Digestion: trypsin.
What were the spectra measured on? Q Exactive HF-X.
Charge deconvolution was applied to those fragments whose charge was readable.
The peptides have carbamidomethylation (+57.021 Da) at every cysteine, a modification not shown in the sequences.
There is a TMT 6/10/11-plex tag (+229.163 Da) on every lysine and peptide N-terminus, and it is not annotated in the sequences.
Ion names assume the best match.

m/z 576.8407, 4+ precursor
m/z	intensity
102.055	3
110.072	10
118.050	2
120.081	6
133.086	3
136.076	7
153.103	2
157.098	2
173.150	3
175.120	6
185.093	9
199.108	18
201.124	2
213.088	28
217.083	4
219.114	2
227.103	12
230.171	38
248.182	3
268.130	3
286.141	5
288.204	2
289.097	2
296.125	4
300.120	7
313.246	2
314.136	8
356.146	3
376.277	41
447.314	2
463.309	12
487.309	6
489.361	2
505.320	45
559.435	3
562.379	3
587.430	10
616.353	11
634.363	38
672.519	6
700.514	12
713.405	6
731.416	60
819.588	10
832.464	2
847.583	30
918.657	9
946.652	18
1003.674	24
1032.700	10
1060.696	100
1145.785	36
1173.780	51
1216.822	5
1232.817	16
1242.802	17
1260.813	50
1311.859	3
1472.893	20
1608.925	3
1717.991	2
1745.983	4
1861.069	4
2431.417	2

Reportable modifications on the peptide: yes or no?
No reportable modification.

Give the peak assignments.
1060.696 -> b6, 731.416 -> y4, 1173.780 -> b7, 1260.813 -> b8, 505.320 -> y2, 376.277 -> y1, 634.363 -> y3, 230.171 -> cleaved tag, 1145.785 -> a7, 847.583 -> b3, 213.088 -> int(PD), 1003.674 -> b5, 1472.893 -> b10, 946.652 -> b4, 199.108 -> int(TP), 1242.802 -> b8-H2O, 1232.817 -> a8, 700.514 -> b2, 227.103 -> int(PE), 616.353 -> y3-H2O, 587.430 -> b1, 1032.700 -> a6, 819.588 -> a3, 918.657 -> a4, 185.093 -> int(SP), 314.136 -> int(PDT), 300.120 -> int(SPD), 672.519 -> a2, 487.309 -> y2-H2O, 713.405 -> y4-H2O, 120.081 -> F immonium, 296.125 -> int(PDT-H2O), 217.083 -> int(DT), 559.435 -> a1, 356.146 -> int(PEE), 102.055 -> E immonium, 157.098 -> int(VG), 832.464 -> y5, 201.124 -> int(LS)

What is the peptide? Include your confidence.
* KIFVGGLSPDTPEEK 99%

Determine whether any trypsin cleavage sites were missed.
Missed after K1; count 1.